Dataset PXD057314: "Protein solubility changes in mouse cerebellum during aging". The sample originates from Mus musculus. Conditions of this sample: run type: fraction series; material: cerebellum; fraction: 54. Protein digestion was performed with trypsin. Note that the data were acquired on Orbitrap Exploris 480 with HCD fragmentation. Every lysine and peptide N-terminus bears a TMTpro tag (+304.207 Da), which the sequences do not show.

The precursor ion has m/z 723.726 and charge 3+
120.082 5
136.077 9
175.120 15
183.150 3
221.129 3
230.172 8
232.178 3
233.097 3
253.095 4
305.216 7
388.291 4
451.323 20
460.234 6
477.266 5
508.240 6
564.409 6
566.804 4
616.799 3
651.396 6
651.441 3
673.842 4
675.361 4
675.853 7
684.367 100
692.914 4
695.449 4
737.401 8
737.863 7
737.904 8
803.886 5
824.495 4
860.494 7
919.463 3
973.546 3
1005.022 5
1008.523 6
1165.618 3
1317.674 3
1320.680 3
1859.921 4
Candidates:
1. GDRGNDESPIEMIK, 99%
Modified residues: only the fixed ones | Theoretical neutral mass: 2168.1393 Da | Matched intensity: 21% | Backbone bonds with an ion: 7 of 13 | From protein: WD repeat-containing protein 11 (Wdr11, Q8K1X1) | Residues: 561-574 | Observed mass: 2168.156 Da | Order not shown by the fragments: G1-D2, R3-D6, E7-P9
Explained peaks: 305.216: intact tag; 451.323: y1+; 460.234: b6++; 477.266: b2+; 564.409: y2+; 616.799: b9++; 695.449: y3+; 737.863: b11++; 824.495: y4+; 919.463: b6+